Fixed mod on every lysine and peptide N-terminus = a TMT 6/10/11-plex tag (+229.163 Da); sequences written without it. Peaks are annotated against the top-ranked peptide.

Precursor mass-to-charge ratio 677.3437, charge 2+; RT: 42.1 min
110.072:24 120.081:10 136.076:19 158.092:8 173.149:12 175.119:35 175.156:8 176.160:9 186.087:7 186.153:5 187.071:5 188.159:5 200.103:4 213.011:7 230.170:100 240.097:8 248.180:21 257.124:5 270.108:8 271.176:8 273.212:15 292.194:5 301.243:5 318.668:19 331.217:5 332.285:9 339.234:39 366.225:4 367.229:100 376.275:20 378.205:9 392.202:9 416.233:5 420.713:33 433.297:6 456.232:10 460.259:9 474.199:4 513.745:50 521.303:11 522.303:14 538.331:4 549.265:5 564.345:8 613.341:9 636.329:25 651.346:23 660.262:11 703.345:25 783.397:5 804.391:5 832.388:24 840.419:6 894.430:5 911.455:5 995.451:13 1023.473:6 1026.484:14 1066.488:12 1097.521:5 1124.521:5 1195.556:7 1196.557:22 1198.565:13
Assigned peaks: 136.08 immonium Y | 158.09 y1-NH3 | 175.12 y1 | 230.17 whole tag | 271.18 y2-NH3 | 331.22 b1 | 460.26 b2 | 522.30 y4 | 651.35 y5 | 703.35 b4 | 804.39 a5 | 832.39 b5 | 894.43 y7 | 995.45 b6 | 1023.47 y8 | 1066.49 b7
Candidate: TEQDEYALR (confidence 99%)
Formula: C55[13C]4H93N14[15N]O21 | Backbone bonds with an ion: 7 of 8 | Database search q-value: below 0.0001 | Residues whose order the peaks leave open: Q3-D4

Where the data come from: The analysed material came from Equus caballus. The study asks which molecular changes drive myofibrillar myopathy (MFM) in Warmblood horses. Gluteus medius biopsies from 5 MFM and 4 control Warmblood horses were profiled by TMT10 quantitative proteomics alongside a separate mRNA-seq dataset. Recorded for this sample: strain: Warmblood; material: gluteus medius muscle; mixed groups: myofibrillar myopathy and control horses in one TMT10 set; extract: RIPA buffer protein extract, tryptic peptides. Protein cleavage by trypsin. Instrument of acquisition: Q Exactive HF.